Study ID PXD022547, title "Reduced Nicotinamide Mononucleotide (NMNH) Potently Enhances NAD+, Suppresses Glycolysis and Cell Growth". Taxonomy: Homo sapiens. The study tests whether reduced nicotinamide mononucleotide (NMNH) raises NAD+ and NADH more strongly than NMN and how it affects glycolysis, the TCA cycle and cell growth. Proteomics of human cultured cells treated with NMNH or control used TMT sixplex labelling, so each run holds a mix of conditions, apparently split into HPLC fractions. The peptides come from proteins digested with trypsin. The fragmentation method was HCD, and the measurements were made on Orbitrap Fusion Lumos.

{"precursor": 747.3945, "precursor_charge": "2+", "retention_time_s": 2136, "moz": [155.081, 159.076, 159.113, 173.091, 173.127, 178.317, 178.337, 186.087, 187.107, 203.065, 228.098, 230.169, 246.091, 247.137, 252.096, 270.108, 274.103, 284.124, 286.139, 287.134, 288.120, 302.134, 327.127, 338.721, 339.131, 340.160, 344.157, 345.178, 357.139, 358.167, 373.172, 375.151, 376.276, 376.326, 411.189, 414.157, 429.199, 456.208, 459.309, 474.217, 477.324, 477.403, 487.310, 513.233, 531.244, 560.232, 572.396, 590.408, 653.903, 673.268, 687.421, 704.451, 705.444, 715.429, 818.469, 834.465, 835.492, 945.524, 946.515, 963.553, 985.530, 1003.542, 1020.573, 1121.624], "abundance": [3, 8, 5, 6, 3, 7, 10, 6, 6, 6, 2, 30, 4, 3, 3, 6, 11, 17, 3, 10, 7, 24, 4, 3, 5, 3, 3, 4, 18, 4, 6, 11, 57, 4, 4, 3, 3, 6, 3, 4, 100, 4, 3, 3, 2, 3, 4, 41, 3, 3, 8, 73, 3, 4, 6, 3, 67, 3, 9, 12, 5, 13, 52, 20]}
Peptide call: VSDATGQMNLTK[+229.1629], probability 0.99
Intensity explained: 85%
Cleavages seen: 10 of 11
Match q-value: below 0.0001
Fragment assignments:
m/z 477.324: y2
m/z 704.451: y4
m/z 835.492: y5
m/z 376.276: y1
m/z 1020.573: y7
m/z 590.408: y3
m/z 230.169: cleaved tag
m/z 302.134: b3
m/z 1121.624: y8
m/z 284.124: b3-H2O
m/z 1003.542: y7-NH3
m/z 963.553: y6
m/z 274.103: internal-SDA
m/z 375.151: internal-SDAT
m/z 287.134: internal-TGQ
m/z 946.515: y6-NH3
m/z 687.421: y4-NH3
m/z 159.076: internal-TG
m/z 288.120: internal-DAT
m/z 456.208: b5-H2O
m/z 186.087: internal-GQ
m/z 173.091: internal-AT
m/z 187.107: b2
m/z 373.172: b4
m/z 203.065: internal-SD
m/z 818.469: y5-NH3
m/z 270.108: internal-DAT-H2O
m/z 159.113: a2
m/z 246.091: internal-MN
m/z 572.396: y3-H2O
m/z 345.178: a4
m/z 474.217: b5
m/z 155.081: internal-AT-H2O
m/z 459.309: y2-H2O
m/z 513.233: b6-H2O
m/z 531.244: b6